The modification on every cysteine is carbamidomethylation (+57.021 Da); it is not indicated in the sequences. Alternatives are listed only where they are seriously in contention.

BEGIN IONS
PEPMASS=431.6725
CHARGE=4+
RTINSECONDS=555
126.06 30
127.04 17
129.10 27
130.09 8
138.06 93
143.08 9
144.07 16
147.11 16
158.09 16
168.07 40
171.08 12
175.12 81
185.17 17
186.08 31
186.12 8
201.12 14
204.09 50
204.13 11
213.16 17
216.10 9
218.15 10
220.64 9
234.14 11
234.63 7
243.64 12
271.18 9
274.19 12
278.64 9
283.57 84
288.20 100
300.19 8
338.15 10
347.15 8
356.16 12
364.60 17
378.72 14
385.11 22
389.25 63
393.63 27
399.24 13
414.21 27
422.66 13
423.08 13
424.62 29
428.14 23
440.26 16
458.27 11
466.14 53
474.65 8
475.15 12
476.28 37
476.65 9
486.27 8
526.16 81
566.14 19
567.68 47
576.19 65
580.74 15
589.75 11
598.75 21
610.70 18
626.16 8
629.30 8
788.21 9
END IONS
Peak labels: none made
Match: unknown
Observed mass: 1722.661 Da

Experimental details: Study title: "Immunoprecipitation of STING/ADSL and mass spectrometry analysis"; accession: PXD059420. This one is from Homo sapiens. Conditions of this sample: strain: BT-549; material: cells; genotype: Flag-STING expression; treatment: anti-Flag immunoprecipitation. Digested with trypsin. How were the spectra acquired? On LTQ Orbitrap Elite, using HCD.